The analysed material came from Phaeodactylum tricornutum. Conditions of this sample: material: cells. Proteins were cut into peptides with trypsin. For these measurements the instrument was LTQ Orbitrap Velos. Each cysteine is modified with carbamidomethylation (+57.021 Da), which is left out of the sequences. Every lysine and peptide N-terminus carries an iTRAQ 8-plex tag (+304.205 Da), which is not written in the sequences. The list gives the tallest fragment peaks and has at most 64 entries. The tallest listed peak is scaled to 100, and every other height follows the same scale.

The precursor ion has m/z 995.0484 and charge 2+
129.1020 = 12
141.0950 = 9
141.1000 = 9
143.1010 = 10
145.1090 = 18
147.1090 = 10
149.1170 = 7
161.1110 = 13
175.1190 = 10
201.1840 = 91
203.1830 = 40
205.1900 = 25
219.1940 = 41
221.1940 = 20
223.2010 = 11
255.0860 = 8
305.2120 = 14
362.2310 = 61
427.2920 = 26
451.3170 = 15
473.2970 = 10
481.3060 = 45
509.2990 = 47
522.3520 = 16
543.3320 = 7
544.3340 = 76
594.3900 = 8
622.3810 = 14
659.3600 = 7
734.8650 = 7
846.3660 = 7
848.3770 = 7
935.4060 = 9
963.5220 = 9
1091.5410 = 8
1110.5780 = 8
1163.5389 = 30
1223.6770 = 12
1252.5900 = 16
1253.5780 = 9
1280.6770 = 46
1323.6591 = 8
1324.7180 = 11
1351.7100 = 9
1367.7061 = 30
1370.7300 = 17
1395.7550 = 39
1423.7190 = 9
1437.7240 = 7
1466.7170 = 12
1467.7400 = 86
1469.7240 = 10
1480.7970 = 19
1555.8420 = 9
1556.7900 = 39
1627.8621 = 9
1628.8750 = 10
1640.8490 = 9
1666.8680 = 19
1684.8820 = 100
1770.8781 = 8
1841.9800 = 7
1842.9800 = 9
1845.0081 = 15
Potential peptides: {"GFISPYFITDAK, carrying a sodium ion in place of a proton (+21.982 Da) at an undetermined site": 0.90}
Protein's organism: Phaeodactylum tricornutum
Annotated peaks: {"1467.7400": "b10", "362.2310": "b1", "509.2990": "b2", "1280.6770": "y8", "481.3060": "a2", "1367.7061": "y9", "1480.7970": "y10", "522.3520": "y2", "451.3170": "y1", "305.2120": "cleaved tag", "622.3810": "b3", "1628.8750": "y11 13C", "1627.8621": "y11", "594.3900": "a3", "659.3600": "y3"}